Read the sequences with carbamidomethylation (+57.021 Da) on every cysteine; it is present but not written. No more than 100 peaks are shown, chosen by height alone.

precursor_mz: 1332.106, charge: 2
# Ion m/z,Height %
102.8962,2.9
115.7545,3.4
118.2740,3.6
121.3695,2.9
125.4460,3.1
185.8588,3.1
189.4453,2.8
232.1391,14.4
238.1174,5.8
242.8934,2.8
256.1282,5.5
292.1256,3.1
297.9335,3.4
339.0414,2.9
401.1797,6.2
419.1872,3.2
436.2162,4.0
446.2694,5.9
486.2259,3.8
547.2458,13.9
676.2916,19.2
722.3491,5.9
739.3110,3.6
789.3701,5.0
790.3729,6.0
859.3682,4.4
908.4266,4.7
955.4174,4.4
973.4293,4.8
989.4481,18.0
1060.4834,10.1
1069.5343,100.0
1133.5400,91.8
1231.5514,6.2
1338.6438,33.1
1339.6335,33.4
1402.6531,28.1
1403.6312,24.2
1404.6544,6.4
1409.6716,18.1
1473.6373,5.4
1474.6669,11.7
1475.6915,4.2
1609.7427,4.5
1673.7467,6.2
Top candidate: NSPGTYQELAEAPGDPQWM[+15.9949]ETIGR
Estimated probability: 90%
Modifications: oxidation on M19 | Matched intensity: 67% | Backbone bonds with an ion: 8 of 23 | Neutral mass: 2662.197 Da | Order not shown by the fragments: N1-S2, P3-L9, A10-A12, P13-D15, P16-Q17, M19-E20, T21-I22, G23-R24
Ions assigned:
1069.53: y9-CH4SO
1133.54: y9
1338.64: y12-CH4SO
1402.65: y12
676.29: internal PGTYQE
1409.67: y13-CH4SO
232.14: y2
547.25: internal PGTYQ
1673.75: y15
1231.55: y22++
446.27: y4
722.35: y6
238.12: internal PGT-H2O
256.13: internal PGT
973.43: b9-NH3
908.43: y7
859.37: b8-H2O
419.19: internal PGTY

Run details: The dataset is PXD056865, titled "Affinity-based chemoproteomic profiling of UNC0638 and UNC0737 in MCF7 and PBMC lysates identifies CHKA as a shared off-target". Derived from Homo sapiens. Affinity-based chemoproteomics was used to find protein targets of the G9a/GLP inhibitor UNC0638 and its inactive control UNC0737. A biotinylated UNC0638 analogue on streptavidin beads enriched binders from MCF7 or PBMC lysates pre-incubated with DMSO, UNC0638 or UNC0737 as competitors. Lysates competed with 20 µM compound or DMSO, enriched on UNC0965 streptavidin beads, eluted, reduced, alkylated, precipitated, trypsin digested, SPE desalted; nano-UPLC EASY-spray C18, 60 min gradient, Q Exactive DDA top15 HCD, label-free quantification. Conditions of this sample: strain: peripheral blood mononuclear cells; material: whole cell lysate; extract: affinity pull-down on immobilised UNC0965 (biotinylated UNC0638). The enzyme used for digestion was trypsin. MS/MS acquired on Q Exactive. Note that fragments of known charge are reported as if singly charged.